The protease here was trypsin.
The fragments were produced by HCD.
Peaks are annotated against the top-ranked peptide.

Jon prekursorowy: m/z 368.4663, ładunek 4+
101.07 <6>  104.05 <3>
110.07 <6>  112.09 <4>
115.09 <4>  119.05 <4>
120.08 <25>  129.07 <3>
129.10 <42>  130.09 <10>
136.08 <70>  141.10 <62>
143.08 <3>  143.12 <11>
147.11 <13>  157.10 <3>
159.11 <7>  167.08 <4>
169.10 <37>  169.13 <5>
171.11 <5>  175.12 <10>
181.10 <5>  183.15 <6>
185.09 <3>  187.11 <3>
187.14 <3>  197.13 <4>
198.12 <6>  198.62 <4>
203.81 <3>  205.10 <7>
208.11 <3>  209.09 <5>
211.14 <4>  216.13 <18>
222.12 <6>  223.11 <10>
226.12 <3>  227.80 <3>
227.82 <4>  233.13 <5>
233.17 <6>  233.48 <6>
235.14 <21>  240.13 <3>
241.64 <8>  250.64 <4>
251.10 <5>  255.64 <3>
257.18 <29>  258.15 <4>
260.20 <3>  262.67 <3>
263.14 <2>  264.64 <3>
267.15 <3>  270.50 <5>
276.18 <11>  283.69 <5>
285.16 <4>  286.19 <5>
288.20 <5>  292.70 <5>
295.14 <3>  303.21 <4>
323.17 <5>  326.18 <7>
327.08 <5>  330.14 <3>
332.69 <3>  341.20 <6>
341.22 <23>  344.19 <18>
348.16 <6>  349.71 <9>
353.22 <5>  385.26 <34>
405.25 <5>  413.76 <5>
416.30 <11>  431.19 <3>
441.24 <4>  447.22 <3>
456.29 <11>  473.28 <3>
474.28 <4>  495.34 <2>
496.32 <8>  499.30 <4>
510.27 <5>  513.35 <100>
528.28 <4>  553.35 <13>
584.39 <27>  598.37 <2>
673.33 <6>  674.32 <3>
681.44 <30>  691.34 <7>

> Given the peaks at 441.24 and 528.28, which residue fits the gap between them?
The observed gap, 87.04, agrees with the residue mass of serine (S), 87.03.

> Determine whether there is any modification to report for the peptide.
None to report.

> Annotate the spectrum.
147.11,y1
303.21,y2
416.30,y3
513.35,y4
257.18,y4^2+
584.39,y5
292.70,y5^2+
681.44,y6
341.22,y6^2+
227.82,y6^3+
216.13,b2
344.19,b3
441.24,b4
528.28,b5
264.64,b5^2+
691.34,b6
129.10,y1-H2O
130.09,y1-NH3
286.19,y2-NH3
495.34,y4-H2O
496.32,y4-NH3
198.12,b2-H2O
326.18,b3-H2O
510.27,b5-H2O
255.64,b5-H2O^2+
673.33,b6-H2O
141.10,int. PA-CO
157.10,int. PS-CO
167.08,int. PS-H2O
169.10,int. PA
169.13,int. VP-CO
183.15,int. PL-CO
185.09,int. PS
197.13,int. VP
211.14,int. PL
223.11,int. SY-CO
226.12,int. QP
235.14,int. YV-CO
251.10,int. SY
263.14,int. YV
330.14,int. PSY-H2O
348.16,int. PSY
447.22,int. PSYV
101.07,immonium Q
112.09,immonium R-NH3
136.08,immonium Y

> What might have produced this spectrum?
  SKQPSYVPAPLRK | 99%

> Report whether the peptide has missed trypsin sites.
2, C-terminal to K2 and R12.

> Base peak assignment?
At m/z 513.35 the ion is y4, which denotes the last 4 residues (PLRK), charge 1+.

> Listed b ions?
b2, b3, b4, b5 and b6.

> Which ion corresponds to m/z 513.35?
Peak m/z 513.35 -> y4: the last 4 residues (PLRK), charge 1+.